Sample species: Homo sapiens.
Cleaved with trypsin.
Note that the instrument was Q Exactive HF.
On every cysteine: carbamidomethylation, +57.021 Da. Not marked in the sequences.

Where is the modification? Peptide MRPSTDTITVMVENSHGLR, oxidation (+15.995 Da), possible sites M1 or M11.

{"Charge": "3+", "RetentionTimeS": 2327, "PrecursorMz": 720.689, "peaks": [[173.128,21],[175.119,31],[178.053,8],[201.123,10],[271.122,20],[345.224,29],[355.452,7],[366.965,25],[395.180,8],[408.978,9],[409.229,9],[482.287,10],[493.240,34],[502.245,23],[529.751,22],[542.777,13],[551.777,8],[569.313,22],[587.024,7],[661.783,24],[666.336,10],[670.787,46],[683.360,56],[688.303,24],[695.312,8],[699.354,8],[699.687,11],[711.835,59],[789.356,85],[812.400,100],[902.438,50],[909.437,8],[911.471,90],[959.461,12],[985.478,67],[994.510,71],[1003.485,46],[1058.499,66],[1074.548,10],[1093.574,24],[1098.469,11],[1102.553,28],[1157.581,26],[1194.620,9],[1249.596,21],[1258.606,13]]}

Site = M11; peptide = MRPSTDTITVM(ox)VENSHGLR. Placement on M11 fits b7 at 789.356, b8 at 902.438 and y9 at 1058.499; placement on M1 does not.

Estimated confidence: high, 99%
Matched peaks:
* 175.119 = y1 +R
* 345.224 = y3 +GL
* 482.287 = y4 +H
* 569.313 = y5 +S
* 683.360 = y6 +N
* 812.400 = y7 +E
* 911.471 = y8 +V
* 1058.499 = y9 +M(ox)
* 529.751 = y9 2+
* 1157.581 = y10 +V
* 1258.606 = y11 +T
* 688.303 = b6
* 789.356 = b7 +T
* 395.180 = b7 2+
* 902.438 = b8 +I
* 1003.485 = b9 +T
* 502.245 = b9 2+
* 1102.553 = b10 +V
* 551.777 = b10 2+
* 1249.596 = b11 +M(ox)
* 666.336 = y6-NH3
* 994.510 = y9-CH4SO
* 1093.574 = y10-CH4SO
* 1194.620 = y11-CH4SO
* 271.122 = b2-NH3
* 985.478 = b9-H2O
* 493.240 = b9-H2O 2+
* 542.777 = b10-H2O 2+
* 699.354 = parent-CH4SO 3+
* 173.128 = internal TV-CO
* 201.123 = internal TV
* 699.687 = parent-CH4SO 3+ M+1